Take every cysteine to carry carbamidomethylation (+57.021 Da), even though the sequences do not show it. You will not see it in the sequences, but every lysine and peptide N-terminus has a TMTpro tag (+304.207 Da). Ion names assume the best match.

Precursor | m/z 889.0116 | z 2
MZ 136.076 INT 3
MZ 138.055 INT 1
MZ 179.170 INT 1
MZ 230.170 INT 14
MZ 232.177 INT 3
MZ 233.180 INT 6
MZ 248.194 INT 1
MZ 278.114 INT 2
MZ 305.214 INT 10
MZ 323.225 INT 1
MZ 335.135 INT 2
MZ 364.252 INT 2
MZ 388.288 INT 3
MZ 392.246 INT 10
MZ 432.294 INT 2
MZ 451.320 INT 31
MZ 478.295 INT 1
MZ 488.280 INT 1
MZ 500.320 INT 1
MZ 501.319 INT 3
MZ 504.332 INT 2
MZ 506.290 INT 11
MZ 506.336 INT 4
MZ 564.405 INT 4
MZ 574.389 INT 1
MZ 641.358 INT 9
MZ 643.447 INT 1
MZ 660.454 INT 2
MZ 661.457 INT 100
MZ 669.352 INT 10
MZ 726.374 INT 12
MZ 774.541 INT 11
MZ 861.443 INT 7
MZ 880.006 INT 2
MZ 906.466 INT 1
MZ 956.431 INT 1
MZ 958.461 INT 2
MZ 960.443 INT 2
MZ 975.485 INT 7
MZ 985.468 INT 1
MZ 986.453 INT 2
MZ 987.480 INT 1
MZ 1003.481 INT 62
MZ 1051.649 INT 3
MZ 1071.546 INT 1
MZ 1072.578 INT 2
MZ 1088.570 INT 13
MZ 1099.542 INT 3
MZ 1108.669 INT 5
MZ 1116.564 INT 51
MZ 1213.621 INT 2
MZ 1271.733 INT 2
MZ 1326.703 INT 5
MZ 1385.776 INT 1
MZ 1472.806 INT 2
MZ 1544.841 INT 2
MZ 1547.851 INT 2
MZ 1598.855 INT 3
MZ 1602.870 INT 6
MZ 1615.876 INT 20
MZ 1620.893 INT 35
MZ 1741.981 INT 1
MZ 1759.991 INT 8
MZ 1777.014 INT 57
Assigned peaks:
* 661.457 = y3+
* 1003.481 = b6+
* 1777.014 = parent+
* 1116.564 = b7+
* 451.320 = y1+
* 1088.570 = a7+
* 726.374 = b4+
* 774.541 = y4+
* 506.290 = b2+
* 669.352 = b3+
* 392.246 = b1+
* 305.214 = tag ion
* 641.358 = a3+
* 975.485 = a6+
* 1108.669 = y7+
* 1326.703 = b9+
* 564.405 = y2+
* 1051.649 = y6+
* 136.076 = Imm-Y
* 1099.542 = b7-NH3+
* 986.453 = b6-NH3+
* 1271.733 = y8+
* 880.006 = parent-H2O++
* 278.114 = int(NY)
* 335.135 = int(NYG)
* 1213.621 = b8+
* 364.252 = a1+
* 643.447 = y3-H2O+
* 985.468 = b6-H2O+
* 1385.776 = y9+
* 478.295 = a2+
* 488.280 = b2-H2O+
Assignment: SNYGYNIPLK
Probability correct: 0.99
Molecular formula: C70[13C]14H131N15[15N]4O22; Theoretical neutral mass: 1776.0067 Da; Precursor mass error: +1.1 ppm; Share of listed intensity explained: 75%; Backbone bonds with an ion: 8 of 9; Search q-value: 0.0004; Protein match: Proteasome subunit alpha type (PSMA3, A0A9F2MWV6); Protein positions: 101-110; Neutral mass: 1776.009 Da; Residues the ladder does not order: Y5-N6

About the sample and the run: The sample material stems from Python bivittatus. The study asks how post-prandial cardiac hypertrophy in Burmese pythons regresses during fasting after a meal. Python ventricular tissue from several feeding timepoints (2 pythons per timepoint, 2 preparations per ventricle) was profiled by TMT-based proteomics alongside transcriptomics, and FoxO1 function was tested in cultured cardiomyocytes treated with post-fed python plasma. Sample details: material: heart ventricle tissue; mixed: pooled feeding timepoints (TMT multiplex). The proteins were cleaved with trypsin. Source instrument: Q Exactive HF-X. These are deconvoluted peaks, so an ion of higher charge, the precursor included, can appear at its 1+ m/z.